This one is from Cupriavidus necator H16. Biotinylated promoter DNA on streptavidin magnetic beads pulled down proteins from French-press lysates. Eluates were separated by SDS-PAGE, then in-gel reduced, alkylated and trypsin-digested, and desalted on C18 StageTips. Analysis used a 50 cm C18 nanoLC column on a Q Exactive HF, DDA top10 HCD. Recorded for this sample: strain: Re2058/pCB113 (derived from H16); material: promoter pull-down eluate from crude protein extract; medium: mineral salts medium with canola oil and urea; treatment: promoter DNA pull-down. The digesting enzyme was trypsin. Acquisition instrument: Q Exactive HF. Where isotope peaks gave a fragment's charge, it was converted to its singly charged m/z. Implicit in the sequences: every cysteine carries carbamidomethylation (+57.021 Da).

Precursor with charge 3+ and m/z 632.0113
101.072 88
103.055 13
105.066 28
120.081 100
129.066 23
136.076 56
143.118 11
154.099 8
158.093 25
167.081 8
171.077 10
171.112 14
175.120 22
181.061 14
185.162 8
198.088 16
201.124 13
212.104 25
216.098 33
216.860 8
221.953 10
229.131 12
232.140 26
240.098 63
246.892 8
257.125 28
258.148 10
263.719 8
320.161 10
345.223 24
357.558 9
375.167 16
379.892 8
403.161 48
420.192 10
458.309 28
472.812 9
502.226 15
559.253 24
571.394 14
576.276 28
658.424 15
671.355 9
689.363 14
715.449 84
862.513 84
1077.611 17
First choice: not identified
Observed mass: 1893.012 Da